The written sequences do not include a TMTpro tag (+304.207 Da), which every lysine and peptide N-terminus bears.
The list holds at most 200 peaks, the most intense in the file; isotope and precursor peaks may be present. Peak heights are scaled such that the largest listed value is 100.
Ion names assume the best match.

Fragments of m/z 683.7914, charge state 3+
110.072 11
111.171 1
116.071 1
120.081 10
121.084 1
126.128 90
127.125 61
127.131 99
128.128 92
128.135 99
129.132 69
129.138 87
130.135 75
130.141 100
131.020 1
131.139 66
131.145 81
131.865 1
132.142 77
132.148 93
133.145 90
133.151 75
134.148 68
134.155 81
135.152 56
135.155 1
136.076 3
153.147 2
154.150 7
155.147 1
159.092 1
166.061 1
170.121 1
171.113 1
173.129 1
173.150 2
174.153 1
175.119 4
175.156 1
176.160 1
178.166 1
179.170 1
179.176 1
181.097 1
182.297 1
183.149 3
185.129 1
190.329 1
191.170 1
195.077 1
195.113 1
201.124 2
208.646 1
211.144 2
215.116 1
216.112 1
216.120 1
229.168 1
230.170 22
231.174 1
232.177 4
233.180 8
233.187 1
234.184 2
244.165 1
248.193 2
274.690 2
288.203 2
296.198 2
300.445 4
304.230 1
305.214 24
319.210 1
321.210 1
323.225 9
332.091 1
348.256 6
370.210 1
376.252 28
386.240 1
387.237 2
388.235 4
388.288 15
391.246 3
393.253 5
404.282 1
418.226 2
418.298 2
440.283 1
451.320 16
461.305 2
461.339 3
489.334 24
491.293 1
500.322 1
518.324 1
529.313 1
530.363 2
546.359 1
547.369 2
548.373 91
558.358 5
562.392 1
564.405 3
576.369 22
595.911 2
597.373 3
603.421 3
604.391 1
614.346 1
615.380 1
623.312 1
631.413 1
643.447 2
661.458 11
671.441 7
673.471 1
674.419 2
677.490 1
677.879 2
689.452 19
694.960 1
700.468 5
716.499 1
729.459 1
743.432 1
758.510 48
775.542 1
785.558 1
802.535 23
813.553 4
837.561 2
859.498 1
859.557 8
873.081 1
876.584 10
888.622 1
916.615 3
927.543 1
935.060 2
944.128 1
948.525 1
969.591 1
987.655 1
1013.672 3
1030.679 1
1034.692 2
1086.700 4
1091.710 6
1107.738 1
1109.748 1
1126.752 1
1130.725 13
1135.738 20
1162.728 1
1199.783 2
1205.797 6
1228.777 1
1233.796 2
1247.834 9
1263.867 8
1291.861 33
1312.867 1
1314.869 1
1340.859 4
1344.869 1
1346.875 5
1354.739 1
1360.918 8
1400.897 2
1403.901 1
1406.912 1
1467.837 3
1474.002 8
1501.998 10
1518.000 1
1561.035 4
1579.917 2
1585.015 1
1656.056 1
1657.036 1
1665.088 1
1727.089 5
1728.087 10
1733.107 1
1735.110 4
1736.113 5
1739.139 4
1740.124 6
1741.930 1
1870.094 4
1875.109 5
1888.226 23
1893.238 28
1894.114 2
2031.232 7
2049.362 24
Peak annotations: 130.141 (tag reporter), 127.131 (tag reporter), 128.135 (tag reporter), 132.148 (tag reporter), 128.128 (tag reporter), 548.373 (y2), 126.128 (tag reporter), 133.145 (tag reporter), 129.138 (tag reporter), 131.145 (tag reporter), 134.155 (tag reporter), 132.142 (tag reporter), 133.151 (tag reporter), 130.135 (tag reporter), 129.132 (tag reporter), 134.148 (tag reporter), 131.139 (tag reporter), 127.125 (tag reporter), 135.152 (tag reporter), 758.510 (y4), 1291.861 (b7), 376.252 (b1), 489.334 (b2), 2049.362 (precursor), 305.214 (intact tag), 802.535 (b5), 576.369 (b3), 689.452 (b4), 451.320 (y1), 661.458 (y3), 1501.998 (b9), 1247.834 (y6), 1263.867 (a7), 1474.002 (y8), 859.557 (b6), 1360.918 (y7), 671.441 (b4-H2O), 348.256 (a1), 700.468 (int LGKP), 558.358 (b3-H2O), 1561.035 (y9), 461.339 (a2), 183.149 (int PL-CO), 643.447 (y3-H2O), 211.144 (int PL), 530.363 (y2-H2O), 201.124 (int IS), 595.911 (y5++), 274.690 (y2++), 837.561 (y10++), 694.960 (b8++), 716.499 (int ILGK), 171.113 (int LG), 135.155 (tag reporter), 173.129 (int IS-CO)
Candidates, best first:
1. AISILGKPLPK	99%
Modifications: only the fixed ones
Elemental formula: C78[13C]21H172N16[15N]6O22
Theoretical neutral mass: 2048.3543 Da
Bond coverage: 10 of 10
Source protein: Titin (TTN, Q8WZ42)
Precursor neutral mass: 2048.352 Da
Specificity: one end was not made by the enzyme

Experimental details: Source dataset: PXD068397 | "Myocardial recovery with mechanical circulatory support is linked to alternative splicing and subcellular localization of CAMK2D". The sample is from Homo sapiens. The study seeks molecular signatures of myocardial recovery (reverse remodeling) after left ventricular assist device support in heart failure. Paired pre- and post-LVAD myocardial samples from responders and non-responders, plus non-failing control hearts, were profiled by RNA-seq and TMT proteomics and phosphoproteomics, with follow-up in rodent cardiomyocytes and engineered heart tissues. The proteins were cleaved with trypsin. These spectra were measured on Q Exactive HF-X. Fragment m/z values are singly charged equivalents where a charge could be assigned, and as recorded otherwise.